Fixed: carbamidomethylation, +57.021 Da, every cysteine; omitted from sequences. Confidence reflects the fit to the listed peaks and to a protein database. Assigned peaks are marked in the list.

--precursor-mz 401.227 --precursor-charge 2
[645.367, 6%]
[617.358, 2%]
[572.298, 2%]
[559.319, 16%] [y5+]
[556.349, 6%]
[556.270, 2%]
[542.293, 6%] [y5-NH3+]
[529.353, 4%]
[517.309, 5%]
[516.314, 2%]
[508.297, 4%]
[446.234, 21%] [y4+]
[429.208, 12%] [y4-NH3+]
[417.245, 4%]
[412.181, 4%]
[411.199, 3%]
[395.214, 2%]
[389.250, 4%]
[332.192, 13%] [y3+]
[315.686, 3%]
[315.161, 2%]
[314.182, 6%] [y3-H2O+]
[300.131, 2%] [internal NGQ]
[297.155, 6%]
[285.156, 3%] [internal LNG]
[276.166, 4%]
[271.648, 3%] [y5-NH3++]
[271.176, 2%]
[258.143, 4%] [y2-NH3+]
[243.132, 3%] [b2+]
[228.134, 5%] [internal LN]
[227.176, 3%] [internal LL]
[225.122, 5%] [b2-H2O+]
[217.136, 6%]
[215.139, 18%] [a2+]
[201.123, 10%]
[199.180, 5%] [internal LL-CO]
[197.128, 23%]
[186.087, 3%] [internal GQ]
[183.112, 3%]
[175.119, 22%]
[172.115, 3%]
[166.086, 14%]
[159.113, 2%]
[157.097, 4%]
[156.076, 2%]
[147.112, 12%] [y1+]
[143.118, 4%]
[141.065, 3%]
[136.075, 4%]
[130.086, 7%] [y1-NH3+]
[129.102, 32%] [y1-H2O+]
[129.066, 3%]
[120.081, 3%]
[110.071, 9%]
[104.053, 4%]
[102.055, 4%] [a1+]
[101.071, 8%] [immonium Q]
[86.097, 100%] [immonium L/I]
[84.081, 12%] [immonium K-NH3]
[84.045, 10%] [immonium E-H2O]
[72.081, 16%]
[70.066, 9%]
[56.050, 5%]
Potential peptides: {"ELLNGQK": "fairly high"}
PTMs: none
Bond coverage: 4 of 6
Protein: Glycerol-3-phosphate dehydrogenase 1-like protein (Gpd1l, Q3ULJ0)
Residues: 292-298

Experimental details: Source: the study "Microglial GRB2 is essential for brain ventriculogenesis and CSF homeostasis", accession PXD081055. Sample organism: Mus musculus. Conditions of this sample: material: whole brain; genotype: wild type (Grb2 fl/fl control). Digest: trypsin. The instrument in this experiment was Q Exactive Plus; ions were fragmented by HCD.